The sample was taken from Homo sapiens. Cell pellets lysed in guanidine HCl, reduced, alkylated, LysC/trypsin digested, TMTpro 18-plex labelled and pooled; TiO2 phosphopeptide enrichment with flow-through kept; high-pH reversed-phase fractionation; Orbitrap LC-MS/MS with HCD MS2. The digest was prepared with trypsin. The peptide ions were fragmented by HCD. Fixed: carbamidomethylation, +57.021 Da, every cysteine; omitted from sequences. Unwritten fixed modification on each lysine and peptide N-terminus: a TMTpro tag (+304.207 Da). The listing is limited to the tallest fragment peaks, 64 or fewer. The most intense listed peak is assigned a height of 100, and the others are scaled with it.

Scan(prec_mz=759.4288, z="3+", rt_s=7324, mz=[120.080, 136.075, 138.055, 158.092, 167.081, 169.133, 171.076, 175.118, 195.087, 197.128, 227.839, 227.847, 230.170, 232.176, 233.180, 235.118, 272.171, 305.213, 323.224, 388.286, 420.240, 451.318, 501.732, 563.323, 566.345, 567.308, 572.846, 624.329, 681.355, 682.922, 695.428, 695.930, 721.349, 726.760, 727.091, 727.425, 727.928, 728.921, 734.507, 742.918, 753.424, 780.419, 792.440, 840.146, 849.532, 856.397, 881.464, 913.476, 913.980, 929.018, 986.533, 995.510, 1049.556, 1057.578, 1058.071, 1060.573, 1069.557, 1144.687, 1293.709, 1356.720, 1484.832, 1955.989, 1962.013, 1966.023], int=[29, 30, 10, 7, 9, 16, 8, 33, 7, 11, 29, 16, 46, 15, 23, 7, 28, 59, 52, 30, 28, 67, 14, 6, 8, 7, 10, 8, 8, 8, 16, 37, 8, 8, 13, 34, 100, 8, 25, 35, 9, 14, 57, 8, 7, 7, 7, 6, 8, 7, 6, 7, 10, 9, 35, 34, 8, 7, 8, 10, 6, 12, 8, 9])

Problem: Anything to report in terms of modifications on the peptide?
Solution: No, nothing to report.

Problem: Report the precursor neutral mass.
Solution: 2275.265 Da, obtained as 3 × (m/z − 1.00728).

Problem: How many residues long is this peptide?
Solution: 13 amino acid residues.

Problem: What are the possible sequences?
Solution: DFGGVTNGKPEDK [near certain, 99%]

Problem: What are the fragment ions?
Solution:
- 451.318: y1
- 305.213: tag ion
- 792.440: y4
- 742.918: b9 2+
- 120.080: imm F
- 420.240: b1
- 780.419: b5
- 753.424: parent-H2O 3+
- 566.345: y2
- 624.329: b3
- 681.355: b4
- 913.980: b12 2+ iso1
- 995.510: b7
- 929.018: y12 2+
- 881.464: b6
- 567.308: b2
- 913.476: b12 2+
- 1484.832: b9

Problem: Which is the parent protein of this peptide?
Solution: Complex I assembly factor ACAD9, mitochondrial (ACAD9, Q9H845), residues 250 to 262.

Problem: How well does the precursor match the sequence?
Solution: The computed m/z is 759.4283; the error is therefore +0.7 ppm.

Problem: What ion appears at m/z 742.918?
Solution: m/z 742.918, ion b9 2+, the first 9 residues (DFGGVTNGK), charge 2+.

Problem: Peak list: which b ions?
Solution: b1, b2, b3, b4, b5, b6, b7, b9 and b12.